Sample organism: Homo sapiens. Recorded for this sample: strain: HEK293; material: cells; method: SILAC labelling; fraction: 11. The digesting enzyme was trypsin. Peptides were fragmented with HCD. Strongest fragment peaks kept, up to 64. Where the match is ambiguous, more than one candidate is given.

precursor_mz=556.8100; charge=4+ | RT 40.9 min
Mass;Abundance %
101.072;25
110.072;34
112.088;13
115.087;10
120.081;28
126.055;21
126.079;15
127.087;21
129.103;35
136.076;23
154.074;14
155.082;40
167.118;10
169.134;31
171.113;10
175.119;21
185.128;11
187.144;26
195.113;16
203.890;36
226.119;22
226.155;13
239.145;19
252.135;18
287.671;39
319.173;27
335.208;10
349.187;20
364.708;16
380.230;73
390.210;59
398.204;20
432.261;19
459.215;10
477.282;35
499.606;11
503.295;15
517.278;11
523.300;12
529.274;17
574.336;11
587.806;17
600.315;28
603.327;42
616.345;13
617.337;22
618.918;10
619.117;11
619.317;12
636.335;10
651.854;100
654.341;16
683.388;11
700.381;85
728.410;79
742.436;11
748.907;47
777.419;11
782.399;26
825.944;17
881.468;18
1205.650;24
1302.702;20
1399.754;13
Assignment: KPPGPPPGPPPPQVVQMYGRK (very high)
Chemical formula: C103H162N28O25S; Theoretical neutral mass: 2223.1987 Da; Precursor mass error: +5.5 ppm; Cleavages seen: 13 of 20; Species: Homo sapiens; Precursor neutral mass: 2223.211 Da
Fragment ions:
immonium Q: 101.072
immonium R-NH3: 112.088
internal PG-CO: 127.087
y1-H2O: 129.103
immonium Y: 136.076
internal PG: 155.082
internal PP-CO: 167.118
internal PP: 195.113
internal PQ: 226.119
b2: 226.155
b5^2+: 239.145
internal PPG: 252.135
b6^2+: 287.671
internal PPGP: 349.187
b8^2+: 364.708
b4: 380.230
b5: 477.282
y13^3+: 499.606
internal PPPPQ: 517.278
y4: 523.300
b6: 574.336
y10^2+: 603.327
internal PPPPQV: 616.345
y11^2+: 651.854
y5: 654.341
y12^2+: 700.381
b8: 728.410
y13^2+: 748.907
y14^2+: 777.419
y6: 782.399
y15^2+: 825.944
y7: 881.468
y10: 1205.650
y11: 1302.702
y12: 1399.754